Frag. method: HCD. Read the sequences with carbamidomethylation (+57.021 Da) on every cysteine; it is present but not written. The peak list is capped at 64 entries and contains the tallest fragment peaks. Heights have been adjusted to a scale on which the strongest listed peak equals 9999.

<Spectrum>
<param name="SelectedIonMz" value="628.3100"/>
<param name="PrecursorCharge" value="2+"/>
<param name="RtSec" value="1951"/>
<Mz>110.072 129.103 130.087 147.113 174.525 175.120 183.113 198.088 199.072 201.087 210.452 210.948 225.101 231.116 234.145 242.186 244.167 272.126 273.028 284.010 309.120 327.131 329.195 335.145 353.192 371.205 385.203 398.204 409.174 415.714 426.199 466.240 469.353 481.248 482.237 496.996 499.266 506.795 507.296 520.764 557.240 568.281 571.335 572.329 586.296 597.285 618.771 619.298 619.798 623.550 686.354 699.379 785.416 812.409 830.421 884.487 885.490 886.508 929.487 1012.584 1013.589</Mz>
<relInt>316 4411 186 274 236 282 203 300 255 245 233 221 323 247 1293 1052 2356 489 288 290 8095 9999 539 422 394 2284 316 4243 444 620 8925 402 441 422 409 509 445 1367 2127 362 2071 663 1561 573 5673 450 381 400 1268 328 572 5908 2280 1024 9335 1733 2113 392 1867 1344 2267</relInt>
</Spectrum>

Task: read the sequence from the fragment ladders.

The precursor at m/z 628.3100 with charge 2+ has a neutral mass of 1254.605 Da.

y fragments, read from the C-terminus, starting with one water and one proton (19.018):
y1 147.113: +128.095 = K
y2 234.145: +87.032 = S
y3 371.205: +137.060 = H
y4 499.266: +128.061 = Q
y5 586.296: +87.030 = S
y6 699.379: +113.083 = L/I
y7 830.421: +131.042 = M
y8 929.487: +99.066 = V
Going from the last y ion to the whole peptide (MH+): 326.13 = tentatively Y + Y

b ladder from the N-terminus, baseline proton = 1.007:
b? 199.072: +198.065 = an open gap
b? 327.131: +128.059 = Q
b? 426.199: +99.068 = V
b? 557.240: +131.041 = M

That gives (198.065 Da)QVMLSQHSK; these steps do not settle the rest. Read L as L or I.

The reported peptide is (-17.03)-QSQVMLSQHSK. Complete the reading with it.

198.065 Da is (-17.03)-QS, whose residues add up to 198.064.
Peptide mass: 1254.603 Da (calculated).

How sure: 99%
Assignments:
m/z 147.113: y1
m/z 234.145: y2
m/z 371.205: y3
m/z 499.266: y4
m/z 586.296: y5
m/z 699.379: y6
m/z 830.421: y7
m/z 415.714: y7++
m/z 929.487: y8
m/z 199.072: b2
m/z 327.131: b3
m/z 426.199: b4
m/z 557.240: b5
m/z 129.103: y1-H2O
m/z 130.087: y1-NH3
m/z 353.192: y3-H2O
m/z 481.248: y4-H2O
m/z 482.237: y4-NH3
m/z 568.281: y5-H2O
m/z 812.409: y7-H2O
m/z 520.764: y9-NH3++
m/z 309.120: b3-H2O
m/z 409.174: b4-NH3
m/z 398.204: a4
m/z 619.798: prec-NH3++
m/z 225.101: internal-HS
m/z 231.116: internal-VM
m/z 466.240: internal-LSQH
m/z 110.072: Imm-H